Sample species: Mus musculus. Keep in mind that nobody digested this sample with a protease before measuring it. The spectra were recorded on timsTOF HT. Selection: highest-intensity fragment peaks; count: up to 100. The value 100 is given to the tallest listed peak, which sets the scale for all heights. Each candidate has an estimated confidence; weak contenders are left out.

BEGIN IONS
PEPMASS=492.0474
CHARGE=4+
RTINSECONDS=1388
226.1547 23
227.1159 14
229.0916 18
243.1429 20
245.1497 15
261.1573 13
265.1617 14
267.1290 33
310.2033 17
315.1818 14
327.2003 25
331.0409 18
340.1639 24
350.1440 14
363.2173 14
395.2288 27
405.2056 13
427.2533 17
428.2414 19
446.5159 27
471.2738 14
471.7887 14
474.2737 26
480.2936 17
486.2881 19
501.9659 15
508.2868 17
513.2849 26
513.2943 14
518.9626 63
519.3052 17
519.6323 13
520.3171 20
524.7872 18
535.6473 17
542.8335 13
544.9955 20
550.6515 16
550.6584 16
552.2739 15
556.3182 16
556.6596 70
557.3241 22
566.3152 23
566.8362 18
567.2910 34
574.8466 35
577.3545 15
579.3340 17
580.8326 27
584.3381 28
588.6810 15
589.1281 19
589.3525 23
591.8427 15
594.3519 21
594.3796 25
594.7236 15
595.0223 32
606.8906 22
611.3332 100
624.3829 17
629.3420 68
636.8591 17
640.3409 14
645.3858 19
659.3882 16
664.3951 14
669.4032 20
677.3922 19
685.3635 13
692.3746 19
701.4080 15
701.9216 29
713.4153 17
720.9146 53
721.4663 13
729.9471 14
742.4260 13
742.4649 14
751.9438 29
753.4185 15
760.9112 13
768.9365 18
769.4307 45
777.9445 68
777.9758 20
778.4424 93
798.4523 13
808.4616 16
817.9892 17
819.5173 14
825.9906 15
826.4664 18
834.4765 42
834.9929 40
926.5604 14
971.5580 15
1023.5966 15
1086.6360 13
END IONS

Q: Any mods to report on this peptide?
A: No modification to report.

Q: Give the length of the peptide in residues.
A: The peptide is 17 residues long.

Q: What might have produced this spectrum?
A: ALILNNNKLTKIHPKTF - almost certain, 99%

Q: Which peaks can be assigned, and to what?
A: y2 at 267.1290; int PKT at 327.2003; y3 at 395.2288; y7-17^2 at 427.2533; y4-18 at 474.2737; int TKIH at 480.2936; y8^2 at 486.2881; y13^3 at 518.9626; y9^2 at 542.8335; y14^3 at 556.6596; y15^3 at 594.3519; y5-18 at 611.3332; y5 at 629.3420; y12^2 at 720.9146; y6 at 742.4260; b7 at 753.4185; y13-18^2 at 768.9365; y13-17^2 at 769.4307; y13^2 at 777.9445; y13^2+i at 778.4424; y14^2 at 834.4765; y8 at 971.5580